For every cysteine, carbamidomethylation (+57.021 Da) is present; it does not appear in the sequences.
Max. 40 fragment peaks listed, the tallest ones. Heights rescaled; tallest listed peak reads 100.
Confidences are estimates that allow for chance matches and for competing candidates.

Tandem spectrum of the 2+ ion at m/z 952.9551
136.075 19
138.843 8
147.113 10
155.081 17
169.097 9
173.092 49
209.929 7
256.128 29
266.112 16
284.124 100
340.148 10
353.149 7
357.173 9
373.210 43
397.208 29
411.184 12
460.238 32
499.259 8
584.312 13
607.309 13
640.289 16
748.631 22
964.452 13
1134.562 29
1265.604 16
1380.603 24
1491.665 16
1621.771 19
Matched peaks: y_1 +K (147.113), y_3 +PE (373.210), y_4 +S (460.238), y_5 +F (607.309), y_8 +EDL (964.452), y_10 +GL (1134.562), y_11 +M (1265.604), y_14 +LQD (1621.771), b_2 +[Delta:H(2)C(2)]-EQ (284.124), b_3 +L (397.208), b_5 +QD (640.289), y_13-NH3 (1491.665), b_2-H2O (266.112), a_2 (256.128), int. LQD (357.173)
Interpretation: [Delta:H(2)C(2)]-EQLQDMGLEDLFSPEK [highly likely]
Precursor mass error: +4.4 ppm
Matched intensity: 66%
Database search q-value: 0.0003
Protein match: Antithrombin-III (SERPINC1, P41361)
Observed mass: 1903.896 Da
Order not shown by the fragments: E1-Q2, Q4-D5, G7-L8, E9-L11, P14-E15

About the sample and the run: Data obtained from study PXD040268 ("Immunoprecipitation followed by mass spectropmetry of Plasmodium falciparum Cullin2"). The sample comes from Plasmodium falciparum 3D7. Conditions of this sample: material: asexual blood-stage parasites (saponin-isolated); extract: anti-HA immunoprecipitate. The digesting enzyme was trypsin. Instrument: Q Exactive HF, HCD.